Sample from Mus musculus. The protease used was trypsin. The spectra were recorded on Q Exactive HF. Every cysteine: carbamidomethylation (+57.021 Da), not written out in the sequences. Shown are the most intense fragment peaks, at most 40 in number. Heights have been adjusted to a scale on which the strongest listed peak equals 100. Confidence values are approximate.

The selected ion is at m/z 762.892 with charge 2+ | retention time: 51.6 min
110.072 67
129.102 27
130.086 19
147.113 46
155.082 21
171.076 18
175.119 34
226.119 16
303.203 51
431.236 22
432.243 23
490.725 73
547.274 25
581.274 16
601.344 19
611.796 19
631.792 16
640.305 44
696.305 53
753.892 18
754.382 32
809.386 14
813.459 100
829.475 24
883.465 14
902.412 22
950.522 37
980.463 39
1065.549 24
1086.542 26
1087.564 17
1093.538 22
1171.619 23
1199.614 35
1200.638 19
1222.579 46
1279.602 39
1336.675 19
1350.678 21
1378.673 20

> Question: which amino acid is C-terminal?
The residue is lysine (K).

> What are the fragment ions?
147.113,y1 +K
303.203,y3 +GV
432.243,y4 +E
829.475,y8
581.274,b5
696.305,b6 +D
809.386,b7 +L
980.463,b9 +GN
490.725,b9 2+
1093.538,b10 +L
547.274,b10 2+
1222.579,b11 +E
611.796,b11 2+
1279.602,b12 +G
640.305,b12 2+
1378.673,b13 +V
129.102,y1-H2O
130.086,y1-NH3
1350.678,y13-H2O
631.792,b12-NH3 2+
1065.549,a10
753.892,precursor-H2O 2+
754.382,precursor-NH3 2+
110.072,imm H

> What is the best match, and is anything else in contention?
* RSHAEDLGNLEGVK (very high, 99%)

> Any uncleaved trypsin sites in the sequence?
1 in total, after R1.

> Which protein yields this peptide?
Band 3 anion transport protein (Slc4a1, P04919), residues 175 to 188.

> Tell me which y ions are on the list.
y1, y3, y4 and y8.